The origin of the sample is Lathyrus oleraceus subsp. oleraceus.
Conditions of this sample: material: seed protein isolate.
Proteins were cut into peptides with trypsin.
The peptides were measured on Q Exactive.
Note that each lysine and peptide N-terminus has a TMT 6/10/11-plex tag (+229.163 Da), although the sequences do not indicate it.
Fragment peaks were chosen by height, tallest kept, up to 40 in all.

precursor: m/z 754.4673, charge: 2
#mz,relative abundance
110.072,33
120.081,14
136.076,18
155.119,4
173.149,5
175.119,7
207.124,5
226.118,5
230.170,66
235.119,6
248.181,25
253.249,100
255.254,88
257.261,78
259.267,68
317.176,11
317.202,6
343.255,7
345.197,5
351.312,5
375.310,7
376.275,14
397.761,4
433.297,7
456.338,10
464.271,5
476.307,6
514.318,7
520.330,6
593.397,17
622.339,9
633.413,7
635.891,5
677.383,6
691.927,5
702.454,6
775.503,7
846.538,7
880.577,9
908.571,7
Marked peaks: 120.081: Imm-F, 230.170: cleaved tag, 317.202: b1, 376.275: y1, 464.271: b2, 514.318: y8-NH3^2+, 622.339: b4
Rank 1: SFASIVNALK [0.90]
Modified residues: only the fixed ones
Calculated mass: 1506.9176 Da
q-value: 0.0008
Protein: Uncharacterized protein (KIW84_073440, A0A9D4VQ33)
Residues: 238-247
Taxon: Pisum sativum
Residues whose order the peaks leave open: A3-S4, I5-L9